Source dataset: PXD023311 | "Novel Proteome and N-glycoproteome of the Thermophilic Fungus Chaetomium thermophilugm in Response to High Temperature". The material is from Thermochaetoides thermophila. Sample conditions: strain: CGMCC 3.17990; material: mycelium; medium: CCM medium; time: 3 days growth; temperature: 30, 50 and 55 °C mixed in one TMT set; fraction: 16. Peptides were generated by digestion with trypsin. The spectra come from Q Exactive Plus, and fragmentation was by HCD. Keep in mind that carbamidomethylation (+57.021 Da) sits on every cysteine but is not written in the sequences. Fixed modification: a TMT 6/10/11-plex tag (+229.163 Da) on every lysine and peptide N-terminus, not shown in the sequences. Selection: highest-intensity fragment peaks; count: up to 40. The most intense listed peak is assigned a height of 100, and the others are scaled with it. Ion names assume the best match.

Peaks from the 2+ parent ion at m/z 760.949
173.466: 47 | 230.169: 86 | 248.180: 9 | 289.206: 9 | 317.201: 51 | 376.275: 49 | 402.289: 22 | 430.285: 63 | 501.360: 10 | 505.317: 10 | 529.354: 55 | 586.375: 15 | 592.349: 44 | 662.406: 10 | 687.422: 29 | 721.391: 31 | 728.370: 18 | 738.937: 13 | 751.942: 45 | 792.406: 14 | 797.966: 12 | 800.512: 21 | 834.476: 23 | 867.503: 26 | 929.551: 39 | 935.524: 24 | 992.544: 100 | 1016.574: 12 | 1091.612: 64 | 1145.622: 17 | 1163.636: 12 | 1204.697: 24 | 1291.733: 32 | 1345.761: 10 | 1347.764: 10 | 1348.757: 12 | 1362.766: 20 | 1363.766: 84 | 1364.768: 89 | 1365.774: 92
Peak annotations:
y7	992.544
intact tag	230.169
y8	1091.612
b2	430.285
b3	529.354
b1	317.201
y1	376.275
precursor-H2O^2	751.942
y3	592.349
b7	929.551
y4	721.391
b5	687.422
y6	935.524
y9	1204.697
y5	834.476
a2	402.289
b6	800.512
b9	1145.622
b4	586.375
b8	1016.574
y2	505.317
a3	501.360
a1	289.206
Interpretation: SIVGTLESEK, 0.99
Modified residues: only the fixed ones
Intensity explained: 62%
Backbone bonds with an ion: 9 of 9
Source protein: cysteine--tRNA ligase (CTHT_0064250, G0SEM2)
Organism: Chaetomium thermophilum
Neutral mass: 1519.883 Da
Order taken from the database: none